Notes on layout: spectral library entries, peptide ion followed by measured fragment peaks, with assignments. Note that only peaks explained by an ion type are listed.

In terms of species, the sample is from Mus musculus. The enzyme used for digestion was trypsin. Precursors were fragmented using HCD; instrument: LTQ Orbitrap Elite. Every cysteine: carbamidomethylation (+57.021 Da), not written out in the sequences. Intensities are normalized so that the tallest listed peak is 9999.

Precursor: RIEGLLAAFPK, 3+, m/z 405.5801
120.080;1208 "imm(F)"
129.102;1053 "y1-H2O"
147.113;369 "y1"
157.133;435 "LA-CO internal"
185.128;494 "LA internal"
191.117;290 "b3-H2O++"
226.154;1193 "y2-H2O"
244.165;7055 "y2"
256.165;340 "LAA internal"
267.159;353 "y5++"
323.699;531 "y6++"
391.233;1568 "y3"
428.259;657 "a4"
456.257;5893 "b4"
462.270;2934 "y4"
533.308;6367 "y5"
541.346;3200 "a5"
569.341;9999 "b5"
646.392;1660 "y6"
654.427;833 "a6"
682.424;1964 "b6"
753.460;404 "b7"
Assignment confidence: 99%

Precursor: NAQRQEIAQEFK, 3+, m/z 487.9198
129.102;3348 "y1-H2O"
147.112;3461 "y1"
158.091;3626 "a2"
294.180;2851 "y2"
574.803;2099 "y9++"
575.304;2708 "y9++ isotope"
622.320;9999 "y5"
629.828;2886 "y10-H2O++"
638.835;7575 "y10++"
674.356;3290 "y11++"
674.851;3948 "y11++ isotope"
727.351;4563 "b6"
735.405;2856 "y6"
Assignment confidence: 99%

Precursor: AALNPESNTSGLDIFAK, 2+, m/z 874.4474
143.081;712 "b2"
200.140;821 "y2-H2O"
212.102;936 "NP internal"
218.149;1126 "y2"
227.103;1128 "PE internal"
228.134;3823 "LN internal"
256.165;2883 "b3"
299.169;770 "ALN internal"
325.187;1732 "LNP internal"
342.214;1122 "a4"
365.219;2727 "y3"
370.208;4655 "b4"
478.302;1411 "y4"
579.281;525 "b6-NH3"
593.328;1274 "y5"
596.302;543 "b6"
666.307;588 "b7-NH3"
680.837;754 "y13-H2O++"
681.342;1184 "y13-H2O++ isotope"
689.846;9413 "y13++"
737.861;826 "y14-H2O++"
738.364;863 "y14-H2O++ isotope"
746.866;2502 "y14++"
763.438;1755 "y7"
850.464;2378 "y8"
865.931;1274 "p-NH3++"
951.511;2037 "y9"
1065.556;1662 "y10"
1152.583;2951 "y11"
1281.627;774 "y12"
1361.668;759 "y13-NH3"
1378.680;9999 "y13"
1492.737;787 "y14"
Assignment confidence: 99%

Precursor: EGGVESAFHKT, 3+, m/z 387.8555
110.071;1194 "imm(H)"
120.066;818 "y1"
120.080;2165 "imm(F)"
129.102;7265 "GV-CO internal"
157.096;1498 "GV internal"
159.076;718 "a2"
169.061;2558 "b2-H2O"
201.123;649 "VE-CO internal"
214.120;614 "GGV internal"
229.118;634 "VE internal"
248.160;1498 "y2"
266.161;1457 "HK internal"
266.647;1548 "y4++"
285.133;1088 "FH internal"
325.150;703 "b4-H2O"
345.681;4152 "y6++"
367.209;554 "y3-H2O"
385.219;1997 "y3"
401.198;9999 "y7-H2O++"
410.203;2859 "y7++"
459.736;1344 "y8++"
514.280;666 "y4-H2O"
516.759;1416 "y10++"
532.285;1454 "y4"
603.325;1427 "y5"
690.353;1605 "y6"
819.392;801 "y7"
Assignment confidence: 99%